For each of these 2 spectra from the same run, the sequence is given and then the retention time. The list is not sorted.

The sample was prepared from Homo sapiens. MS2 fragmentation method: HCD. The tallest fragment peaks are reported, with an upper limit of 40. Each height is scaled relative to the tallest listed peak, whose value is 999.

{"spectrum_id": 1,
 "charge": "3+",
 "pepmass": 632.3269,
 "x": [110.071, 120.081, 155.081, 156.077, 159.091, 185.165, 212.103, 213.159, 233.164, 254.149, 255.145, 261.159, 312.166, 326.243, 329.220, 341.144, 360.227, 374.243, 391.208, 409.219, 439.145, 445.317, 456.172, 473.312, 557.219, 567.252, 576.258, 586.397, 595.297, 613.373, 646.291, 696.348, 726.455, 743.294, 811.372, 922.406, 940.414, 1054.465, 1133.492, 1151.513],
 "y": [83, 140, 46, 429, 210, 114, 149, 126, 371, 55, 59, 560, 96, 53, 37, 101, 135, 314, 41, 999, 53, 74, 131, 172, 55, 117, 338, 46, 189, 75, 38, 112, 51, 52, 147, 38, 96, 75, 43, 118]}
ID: IFLVLGTPNEDTWPGVH, 0.99
Explained peaks:
- 156.08: y1 +H
- 255.15: y2 +V
- 312.17: y3 +G
- 409.22: y4 +P
- 595.30: y5 +W
- 696.35: y6 +T
- 811.37: y7 +D
- 940.41: y8 +E
- 1054.47: y9 +N
- 1151.51: y10 +P
- 576.26: y10++
- 261.16: b2 +IF
- 374.24: b3 +L
- 473.31: b4 +V
- 586.40: b5 +L
- 391.21: y4-H2O
- 922.41: y8-H2O
- 1133.49: y10-H2O
- 567.25: y10-H2O++
- 646.29: y12-H2O++
- 726.46: b7-H2O
- 233.16: a2
- 445.32: a4
- 155.08: int PG
- 185.17: int LV-CO
- 212.10: int PN
- 213.16: int LV
- 254.15: int PGV
- 326.24: int LVL
- 341.14: int PNE
- 360.23: int FLV
- 456.17: int PNED
- 557.22: int PNEDT
- 743.29: int PNEDTW
- 110.07: Imm-H
- 120.08: Imm-F
- 159.09: Imm-W
RT: 52.2 min

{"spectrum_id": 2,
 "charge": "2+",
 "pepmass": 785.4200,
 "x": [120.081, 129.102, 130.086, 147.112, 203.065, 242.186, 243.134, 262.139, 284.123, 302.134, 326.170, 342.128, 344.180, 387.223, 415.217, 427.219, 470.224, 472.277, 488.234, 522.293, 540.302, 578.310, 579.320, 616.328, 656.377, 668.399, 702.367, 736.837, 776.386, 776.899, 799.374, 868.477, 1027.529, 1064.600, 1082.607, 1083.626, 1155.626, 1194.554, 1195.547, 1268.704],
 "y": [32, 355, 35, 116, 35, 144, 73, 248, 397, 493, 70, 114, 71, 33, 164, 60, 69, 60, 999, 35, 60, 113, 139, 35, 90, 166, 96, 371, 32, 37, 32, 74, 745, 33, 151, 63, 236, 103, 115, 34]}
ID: DSVIKPLDTIPEDK, 0.99
Explained peaks:
- 147.11: y1 +K
- 262.14: y2 +D
- 488.23: y4 +PE
- 702.37: y6 +TI
- 1027.53: y9 +PLD
- 1155.63: y10 +K
- 578.31: y10++
- 1268.70: y11 +I
- 203.07: b2 +DS
- 302.13: b3 +V
- 415.22: b4 +I
- 868.48: b8
- 1082.61: b10 +TI
- 129.10: y1-H2O
- 130.09: y1-NH3
- 470.22: y4-H2O
- 799.37: y7-H2O
- 284.12: b3-H2O
- 1064.60: b10-H2O
- 387.22: a4
- 776.90: prec-NH3++
- 242.19: int IK
- 326.17: int PLD
- 342.13: int PED
- 427.22: int PLDT
- 540.30: int PLDTI
RT: 36.8 min